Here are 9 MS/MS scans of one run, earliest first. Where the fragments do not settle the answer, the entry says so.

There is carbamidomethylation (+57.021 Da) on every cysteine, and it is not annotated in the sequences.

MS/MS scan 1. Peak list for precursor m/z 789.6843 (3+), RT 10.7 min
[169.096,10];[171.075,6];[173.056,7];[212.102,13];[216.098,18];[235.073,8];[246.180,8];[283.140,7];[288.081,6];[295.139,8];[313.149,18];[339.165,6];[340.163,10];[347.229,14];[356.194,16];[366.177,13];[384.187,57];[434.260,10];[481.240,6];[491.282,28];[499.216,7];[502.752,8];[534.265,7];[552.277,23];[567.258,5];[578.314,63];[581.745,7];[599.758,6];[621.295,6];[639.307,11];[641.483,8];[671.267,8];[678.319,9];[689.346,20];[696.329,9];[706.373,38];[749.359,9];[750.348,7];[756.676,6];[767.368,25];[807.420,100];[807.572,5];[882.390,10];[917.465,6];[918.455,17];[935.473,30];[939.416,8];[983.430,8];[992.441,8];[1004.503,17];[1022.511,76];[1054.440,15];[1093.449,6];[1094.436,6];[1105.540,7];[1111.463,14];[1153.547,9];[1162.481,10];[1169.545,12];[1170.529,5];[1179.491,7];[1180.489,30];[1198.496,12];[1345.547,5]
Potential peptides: none found
Some peaks fit a peptide that may have been co-isolated: APNTPASGANGDGSM[Oxidation]SQTQSGSTVK [z=3] - b2 = 169.096 | y2 = 246.180 | b3 = 283.140 | y3 = 347.229 | b4 = 384.187 | y4 = 434.260 | b5 = 481.240 | y5 = 491.282 | b6 = 552.277 | y6 = 578.314 | b7 = 639.307 | b8 = 696.329 | y7 = 706.373 | b9 = 767.368 | y8 = 807.420 | y9 = 935.473 | y10 = 1022.511 | y11 = 1169.545

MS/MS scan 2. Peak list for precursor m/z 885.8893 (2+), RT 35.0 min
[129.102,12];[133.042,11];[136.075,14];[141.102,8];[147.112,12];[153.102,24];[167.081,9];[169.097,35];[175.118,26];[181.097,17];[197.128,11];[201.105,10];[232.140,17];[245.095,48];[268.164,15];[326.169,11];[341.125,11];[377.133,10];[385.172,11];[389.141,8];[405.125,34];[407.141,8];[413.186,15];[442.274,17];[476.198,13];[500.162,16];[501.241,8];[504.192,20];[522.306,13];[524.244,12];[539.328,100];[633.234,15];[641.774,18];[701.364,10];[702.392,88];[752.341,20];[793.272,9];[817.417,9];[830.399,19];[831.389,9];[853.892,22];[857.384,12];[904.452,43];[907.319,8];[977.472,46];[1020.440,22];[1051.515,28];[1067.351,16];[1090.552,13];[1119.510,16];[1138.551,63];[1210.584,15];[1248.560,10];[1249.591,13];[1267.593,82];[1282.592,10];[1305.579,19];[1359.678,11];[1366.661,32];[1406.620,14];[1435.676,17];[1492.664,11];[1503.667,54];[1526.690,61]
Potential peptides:
#1 PM[Oxidation]CVESFSDYPPLGR (0.90)
Precursor error: -6.3 ppm; Explained intensity: 59%; Cleavages seen: 12 of 14
Peak assignments: y5 = 539.328 | y6 = 702.392 | y11 = 1267.593 | y10 = 1138.551 | y13 = 1526.690 | b2 = 245.095 | y8 = 904.452 | b3 = 405.125 | y12 = 1366.661 | y9 = 1051.515 | y1 = 175.118 | p-CH4SO++ = 853.892 | b4 = 504.192 | b2-CH4SO = 181.097 | y4 = 442.274 | y2 = 232.140 | b5 = 633.234 | internal PLG = 268.164 | imm(Y) = 136.075 | a4 = 476.198 | y5-NH3 = 522.306 | y11-H2O = 1249.591 | imm(C(cam)) = 133.042 | b3-CH4SO = 341.125 | a3 = 377.133 | y7 = 817.417 | internal M[Oxidation]CV = 407.141

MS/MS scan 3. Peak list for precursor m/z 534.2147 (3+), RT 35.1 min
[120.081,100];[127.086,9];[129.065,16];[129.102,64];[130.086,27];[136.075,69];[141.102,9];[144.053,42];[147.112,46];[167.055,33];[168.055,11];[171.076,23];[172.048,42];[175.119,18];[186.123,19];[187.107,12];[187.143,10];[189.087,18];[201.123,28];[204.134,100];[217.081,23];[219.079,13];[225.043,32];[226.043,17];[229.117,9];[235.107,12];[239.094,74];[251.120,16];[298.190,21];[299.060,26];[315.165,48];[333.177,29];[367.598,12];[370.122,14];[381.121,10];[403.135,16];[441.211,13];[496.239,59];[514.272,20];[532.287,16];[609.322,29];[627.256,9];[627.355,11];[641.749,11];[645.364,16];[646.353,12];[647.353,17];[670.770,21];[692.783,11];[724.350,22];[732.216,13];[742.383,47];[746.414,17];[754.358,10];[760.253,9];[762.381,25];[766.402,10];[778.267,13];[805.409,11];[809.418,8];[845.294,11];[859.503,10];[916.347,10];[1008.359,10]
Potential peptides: not identified

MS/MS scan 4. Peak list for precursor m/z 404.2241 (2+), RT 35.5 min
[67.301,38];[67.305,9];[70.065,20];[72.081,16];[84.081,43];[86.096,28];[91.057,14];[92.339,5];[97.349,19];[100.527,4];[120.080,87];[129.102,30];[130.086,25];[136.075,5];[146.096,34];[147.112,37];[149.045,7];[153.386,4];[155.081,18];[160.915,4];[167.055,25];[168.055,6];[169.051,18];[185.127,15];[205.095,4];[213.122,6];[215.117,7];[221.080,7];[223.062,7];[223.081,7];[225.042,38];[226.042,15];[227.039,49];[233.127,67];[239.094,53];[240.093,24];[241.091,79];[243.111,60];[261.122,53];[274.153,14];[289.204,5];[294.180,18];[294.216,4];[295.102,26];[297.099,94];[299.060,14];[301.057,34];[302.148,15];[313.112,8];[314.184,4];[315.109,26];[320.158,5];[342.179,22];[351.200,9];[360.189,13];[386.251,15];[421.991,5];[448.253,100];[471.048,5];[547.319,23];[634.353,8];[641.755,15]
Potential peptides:
#1 VIM[Oxidation]PGFK (0.45)
#2 anything else (0.55)
Peak assignments: y4 = 448.253 | imm(F) = 120.080 | imm(K-NH3) = 84.081 | y1 = 147.112 | y1-H2O = 129.102 | imm(L/I) = 86.096 | y1-NH3 = 130.086 | b3-H2O = 342.179 | imm(P) = 70.065 | y2 = 294.180 | imm(V) = 72.081 | internal PGF = 302.148 | b3 = 360.189 | y3 = 351.200

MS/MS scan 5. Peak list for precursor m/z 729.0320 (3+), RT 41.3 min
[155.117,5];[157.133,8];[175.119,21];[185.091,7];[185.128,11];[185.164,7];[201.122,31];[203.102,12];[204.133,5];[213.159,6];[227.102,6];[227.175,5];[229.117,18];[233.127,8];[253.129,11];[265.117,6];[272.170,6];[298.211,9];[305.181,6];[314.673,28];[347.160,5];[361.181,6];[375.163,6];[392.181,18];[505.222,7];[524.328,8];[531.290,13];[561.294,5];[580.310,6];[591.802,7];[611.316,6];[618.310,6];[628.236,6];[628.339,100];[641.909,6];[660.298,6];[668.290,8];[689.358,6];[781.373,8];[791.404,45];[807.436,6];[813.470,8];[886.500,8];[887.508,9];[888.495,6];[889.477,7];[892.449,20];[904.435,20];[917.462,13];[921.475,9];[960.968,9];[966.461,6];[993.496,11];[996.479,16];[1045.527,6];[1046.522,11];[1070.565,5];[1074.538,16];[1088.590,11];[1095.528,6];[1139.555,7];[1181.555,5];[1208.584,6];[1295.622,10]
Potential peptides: no confident match

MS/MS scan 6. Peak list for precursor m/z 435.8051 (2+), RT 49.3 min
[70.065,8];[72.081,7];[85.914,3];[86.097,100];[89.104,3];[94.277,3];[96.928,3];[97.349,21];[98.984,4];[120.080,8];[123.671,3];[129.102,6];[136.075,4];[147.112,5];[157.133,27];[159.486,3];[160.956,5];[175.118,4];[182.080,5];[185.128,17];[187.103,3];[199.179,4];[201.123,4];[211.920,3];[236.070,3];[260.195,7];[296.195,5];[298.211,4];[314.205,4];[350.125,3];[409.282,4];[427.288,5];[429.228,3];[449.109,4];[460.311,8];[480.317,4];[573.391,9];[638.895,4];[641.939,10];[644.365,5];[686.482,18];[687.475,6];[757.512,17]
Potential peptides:
#1 LALLSLLK (0.95)
Precursor error: +0.8 ppm; Explained intensity: 64%; Cleavages seen: 6 of 7; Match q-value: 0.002; Source protein: Antigen peptide transporter 2 (TAP2, A0A8C0T7U4)
Peak assignments: imm(L/I) = 86.097 | a2 = 157.133 | y6 = 686.482 | b2 = 185.128 | y7 = 757.512 | y5 = 573.391 | y4 = 460.311 | y2 = 260.195 | y1-H2O = 129.102 | internal LLS-H2O = 296.195 | y1 = 147.112 | p-NH3++ = 427.288 | b3 = 298.211 | b5-H2O = 480.317 | internal LS = 201.123 | internal LLS = 314.205

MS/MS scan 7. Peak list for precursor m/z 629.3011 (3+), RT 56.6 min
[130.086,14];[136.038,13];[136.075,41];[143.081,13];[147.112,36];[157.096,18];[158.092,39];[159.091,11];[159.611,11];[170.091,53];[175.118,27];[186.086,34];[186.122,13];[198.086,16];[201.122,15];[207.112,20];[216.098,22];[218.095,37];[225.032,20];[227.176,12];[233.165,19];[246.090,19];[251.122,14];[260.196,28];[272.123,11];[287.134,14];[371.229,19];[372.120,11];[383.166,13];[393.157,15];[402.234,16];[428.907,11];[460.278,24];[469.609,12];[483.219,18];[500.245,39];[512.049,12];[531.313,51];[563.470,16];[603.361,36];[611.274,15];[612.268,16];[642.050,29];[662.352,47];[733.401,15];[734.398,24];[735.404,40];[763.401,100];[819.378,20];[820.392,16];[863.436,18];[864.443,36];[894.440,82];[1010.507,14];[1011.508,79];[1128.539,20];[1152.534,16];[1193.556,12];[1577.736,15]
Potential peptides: unassigned

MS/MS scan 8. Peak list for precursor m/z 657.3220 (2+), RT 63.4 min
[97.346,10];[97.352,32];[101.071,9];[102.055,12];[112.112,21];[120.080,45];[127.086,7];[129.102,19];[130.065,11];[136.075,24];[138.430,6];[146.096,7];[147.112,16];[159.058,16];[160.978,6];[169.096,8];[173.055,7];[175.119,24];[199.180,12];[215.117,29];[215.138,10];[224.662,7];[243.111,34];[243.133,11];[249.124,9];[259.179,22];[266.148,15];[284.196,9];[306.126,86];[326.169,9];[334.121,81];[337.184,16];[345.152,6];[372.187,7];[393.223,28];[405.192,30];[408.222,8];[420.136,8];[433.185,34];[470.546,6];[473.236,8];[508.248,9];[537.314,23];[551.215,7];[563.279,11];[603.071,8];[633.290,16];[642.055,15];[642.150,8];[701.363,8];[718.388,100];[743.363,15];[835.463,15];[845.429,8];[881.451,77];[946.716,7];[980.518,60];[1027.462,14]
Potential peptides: none found

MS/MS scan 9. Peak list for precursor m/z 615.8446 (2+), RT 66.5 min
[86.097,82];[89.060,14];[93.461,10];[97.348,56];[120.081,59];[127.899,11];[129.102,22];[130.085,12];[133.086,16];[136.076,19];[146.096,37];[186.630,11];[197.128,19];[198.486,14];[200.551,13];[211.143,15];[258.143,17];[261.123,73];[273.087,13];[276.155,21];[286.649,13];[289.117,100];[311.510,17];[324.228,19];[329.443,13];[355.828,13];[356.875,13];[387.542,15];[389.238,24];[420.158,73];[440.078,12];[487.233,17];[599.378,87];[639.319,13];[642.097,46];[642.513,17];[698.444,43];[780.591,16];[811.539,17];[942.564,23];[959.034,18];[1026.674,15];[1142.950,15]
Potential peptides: unidentified

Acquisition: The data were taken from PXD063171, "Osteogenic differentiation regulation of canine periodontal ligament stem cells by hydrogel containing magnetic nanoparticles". Sample: Canis lupus lupus. The sample: material: periodontal ligament stem cells. Cleavage enzyme: trypsin. The measurements were made on Q Exactive.